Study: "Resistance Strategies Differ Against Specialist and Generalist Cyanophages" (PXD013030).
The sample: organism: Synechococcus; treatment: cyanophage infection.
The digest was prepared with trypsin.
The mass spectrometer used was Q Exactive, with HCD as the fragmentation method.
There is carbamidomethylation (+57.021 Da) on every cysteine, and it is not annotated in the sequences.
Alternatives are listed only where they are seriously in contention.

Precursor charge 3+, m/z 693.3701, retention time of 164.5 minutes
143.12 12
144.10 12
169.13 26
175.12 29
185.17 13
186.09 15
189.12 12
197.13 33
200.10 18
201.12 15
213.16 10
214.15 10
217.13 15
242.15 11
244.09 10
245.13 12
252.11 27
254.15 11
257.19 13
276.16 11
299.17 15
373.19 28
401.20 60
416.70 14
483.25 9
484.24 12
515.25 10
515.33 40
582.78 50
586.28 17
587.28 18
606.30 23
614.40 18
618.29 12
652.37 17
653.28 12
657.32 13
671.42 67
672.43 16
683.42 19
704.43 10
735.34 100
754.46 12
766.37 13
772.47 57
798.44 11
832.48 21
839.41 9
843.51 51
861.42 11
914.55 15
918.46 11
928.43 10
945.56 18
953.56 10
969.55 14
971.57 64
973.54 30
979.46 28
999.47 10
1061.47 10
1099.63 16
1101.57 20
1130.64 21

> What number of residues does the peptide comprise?
21 residues in total.

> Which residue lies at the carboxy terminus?
R = arginine.

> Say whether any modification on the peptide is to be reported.
None.

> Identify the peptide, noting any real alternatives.
* NHPSAVEPFQGAATGVGGILR, 99%

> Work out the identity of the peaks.
- 735.34: b7
- 671.42: y7
- 971.57: y11
- 772.47: y8
- 843.51: y9
- 582.78: b11^2
- 515.33: y5
- 175.12: y1
- 979.46: b9
- 373.19: internal PFQ
- 252.11: b2
- 606.30: b6
- 200.10: internal GAA
- 614.40: y6
- 1099.63: y12
- 186.09: internal QG
- 217.13: internal PF-28
- 416.70: b8^2
- 618.29: b12^2
- 754.46: y8-18
- 245.13: internal PF
- 484.24: internal PSAVE
- 953.56: y11-18
- 839.41: b18^2

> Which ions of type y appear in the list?
y1, y5, y6, y7, y8, y9, y11 and y12.